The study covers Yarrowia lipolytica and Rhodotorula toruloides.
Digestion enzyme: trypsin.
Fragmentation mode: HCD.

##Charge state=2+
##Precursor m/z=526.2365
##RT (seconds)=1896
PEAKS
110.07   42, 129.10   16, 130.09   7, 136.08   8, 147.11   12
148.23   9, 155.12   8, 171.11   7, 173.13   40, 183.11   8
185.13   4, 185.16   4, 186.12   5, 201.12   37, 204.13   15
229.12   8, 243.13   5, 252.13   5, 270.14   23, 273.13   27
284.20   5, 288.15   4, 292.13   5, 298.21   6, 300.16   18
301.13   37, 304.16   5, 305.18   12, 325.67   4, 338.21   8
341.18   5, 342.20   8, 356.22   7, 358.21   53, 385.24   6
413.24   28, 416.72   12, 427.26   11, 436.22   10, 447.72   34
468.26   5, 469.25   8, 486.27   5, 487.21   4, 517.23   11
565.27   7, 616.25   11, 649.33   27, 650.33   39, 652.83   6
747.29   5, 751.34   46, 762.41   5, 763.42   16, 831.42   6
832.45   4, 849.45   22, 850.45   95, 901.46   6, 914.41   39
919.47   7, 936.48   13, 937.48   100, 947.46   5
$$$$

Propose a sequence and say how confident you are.
#1 HYWEMTGK (0.99)

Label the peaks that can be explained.
  751.34 y6
  110.07 immonium H
  914.41 y7
  301.13 b2
  273.13 a2
  129.10 y1-H2O
  204.13 y2
  147.11 y1
  305.18 y3
  616.25 b4
  517.23 prec-H2O++
  436.22 y4
  136.08 immonium Y
  130.09 y1-NH3
  565.27 y5
  747.29 b5
  186.12 y2-H2O
  288.15 y3-NH3
  487.21 b3